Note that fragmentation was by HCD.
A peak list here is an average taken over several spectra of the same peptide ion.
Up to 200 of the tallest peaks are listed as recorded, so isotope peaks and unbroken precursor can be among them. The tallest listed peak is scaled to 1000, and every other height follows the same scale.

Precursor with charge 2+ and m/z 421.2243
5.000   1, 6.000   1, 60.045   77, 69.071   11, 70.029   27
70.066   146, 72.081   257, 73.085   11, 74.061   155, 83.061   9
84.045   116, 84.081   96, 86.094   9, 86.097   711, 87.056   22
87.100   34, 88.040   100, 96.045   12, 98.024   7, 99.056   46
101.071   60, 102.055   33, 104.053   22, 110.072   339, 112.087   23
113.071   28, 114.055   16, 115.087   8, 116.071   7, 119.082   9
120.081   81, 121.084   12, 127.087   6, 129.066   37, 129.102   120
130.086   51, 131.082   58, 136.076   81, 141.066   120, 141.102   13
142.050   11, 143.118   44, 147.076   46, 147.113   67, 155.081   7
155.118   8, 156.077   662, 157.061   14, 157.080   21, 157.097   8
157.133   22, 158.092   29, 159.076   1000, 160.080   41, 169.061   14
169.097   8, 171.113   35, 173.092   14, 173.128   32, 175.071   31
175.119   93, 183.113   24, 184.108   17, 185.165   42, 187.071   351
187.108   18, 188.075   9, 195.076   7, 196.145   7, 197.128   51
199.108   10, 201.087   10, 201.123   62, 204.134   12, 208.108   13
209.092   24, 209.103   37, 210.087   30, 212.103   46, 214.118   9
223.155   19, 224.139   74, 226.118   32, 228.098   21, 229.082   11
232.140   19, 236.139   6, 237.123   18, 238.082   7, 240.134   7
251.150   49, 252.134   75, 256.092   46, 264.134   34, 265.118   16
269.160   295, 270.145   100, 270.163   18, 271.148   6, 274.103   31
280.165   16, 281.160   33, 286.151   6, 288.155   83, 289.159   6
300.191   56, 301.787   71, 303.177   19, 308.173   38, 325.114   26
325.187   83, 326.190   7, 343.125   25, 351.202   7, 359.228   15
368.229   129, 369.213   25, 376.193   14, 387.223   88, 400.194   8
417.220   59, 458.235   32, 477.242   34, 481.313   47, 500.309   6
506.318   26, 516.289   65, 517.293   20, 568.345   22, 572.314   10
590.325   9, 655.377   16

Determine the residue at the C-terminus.
That is histidine (H).

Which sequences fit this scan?
DASSIVLH
Est. probability: 99%

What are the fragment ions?
156.077 → y1
269.160 → y2
368.229 → y3
481.313 → y4
568.345 → y5
655.377 → y6
187.071 → b2
274.103 → b3
251.150 → y2-H2O
169.061 → b2-H2O
256.092 → b3-H2O
343.125 → b4-H2O
88.040 → a1
159.076 → a2
147.076 → internal-SS-CO
157.061 → internal-SS-H2O
173.128 → internal-SI-CO
175.071 → internal-SS
183.113 → internal-SI-H2O
201.123 → internal-SI
270.145 → internal-SSI-H2O
288.155 → internal-SSI
300.191 → internal-SIV
387.223 → internal-SSIV
60.045 → imm. S
72.081 → imm. V
86.097 → imm. L/I
110.072 → imm. H
73.085 → imm. V isotope
87.100 → imm. L/I isotope
157.080 → y1 isotope
160.080 → a2 isotope
188.075 → b2 isotope
270.163 → y2 isotope
271.148 → internal-SSI-H2O isotope
289.159 → internal-SSI isotope

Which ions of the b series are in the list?
b2 and b3.

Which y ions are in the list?
y1, y2, y3, y4, y5 and y6.

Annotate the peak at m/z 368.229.
The identity of the m/z 368.229 peak is y3: the last 3 residues (VLH), charge 1+.

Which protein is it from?
Uncharacterized protein YaiL (yaiL, P51024), residues 147 to 154.